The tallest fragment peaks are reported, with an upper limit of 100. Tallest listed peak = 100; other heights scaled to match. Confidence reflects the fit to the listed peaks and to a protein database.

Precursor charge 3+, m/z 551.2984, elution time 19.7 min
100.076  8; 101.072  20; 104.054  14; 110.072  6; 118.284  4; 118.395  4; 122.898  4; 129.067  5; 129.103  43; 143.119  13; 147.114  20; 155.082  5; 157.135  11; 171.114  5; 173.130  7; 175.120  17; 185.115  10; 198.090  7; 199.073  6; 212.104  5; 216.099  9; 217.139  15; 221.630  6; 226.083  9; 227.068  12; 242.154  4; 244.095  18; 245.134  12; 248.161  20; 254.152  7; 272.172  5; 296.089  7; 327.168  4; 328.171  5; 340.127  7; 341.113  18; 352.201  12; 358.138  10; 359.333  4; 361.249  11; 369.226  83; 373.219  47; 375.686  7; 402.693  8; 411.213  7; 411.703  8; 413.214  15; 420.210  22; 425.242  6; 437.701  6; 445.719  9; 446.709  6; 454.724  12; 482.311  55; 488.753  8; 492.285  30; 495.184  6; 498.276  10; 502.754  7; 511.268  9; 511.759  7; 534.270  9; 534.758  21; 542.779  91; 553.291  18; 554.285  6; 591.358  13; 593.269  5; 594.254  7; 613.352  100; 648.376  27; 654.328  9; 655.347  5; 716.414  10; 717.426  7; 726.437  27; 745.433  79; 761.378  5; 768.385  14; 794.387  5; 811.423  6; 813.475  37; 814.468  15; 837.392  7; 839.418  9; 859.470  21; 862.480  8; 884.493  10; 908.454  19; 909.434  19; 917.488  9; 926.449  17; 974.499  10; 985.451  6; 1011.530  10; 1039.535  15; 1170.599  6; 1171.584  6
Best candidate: GRNPQTNASIMLPPR
Conf.: 0.99
Other candidates: nothing close
Precursor mass error: +6.6 ppm; Cleavages seen: 11 of 14; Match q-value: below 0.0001; Source protein: Integration host factor subunit alpha (C3Y92_00740, A0A4P6HFG9); Observed mass: 1650.873 Da; Order not fixed by the main ion series: G1-N3, P4-Q5
Fragment annotation:
175.120,y1
272.172,y2
369.226,y3
185.115,y3 2+
482.311,y4
613.352,y5
726.437,y6
813.475,y7
884.493,y8
328.171,b3
553.291,b5
654.328,b6
768.385,b7
839.418,b8
420.210,b8 2+
926.449,b9
1039.535,b10
352.201,y3-NH3
375.686,b7-H2O 2+
411.703,b8-NH3 2+
909.434,b9-NH3
454.724,b9-H2O 2+
511.268,b10-H2O 2+
511.759,b10-NH3 2+
811.423,a8
327.168,internal PQT
101.072,imm Q
104.054,imm M

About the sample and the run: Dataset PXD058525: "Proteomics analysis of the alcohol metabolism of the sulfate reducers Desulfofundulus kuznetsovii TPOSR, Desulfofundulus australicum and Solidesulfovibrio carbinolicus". Digestion of the proteins employed trypsin. Measured on Orbitrap Exploris 480 (HCD).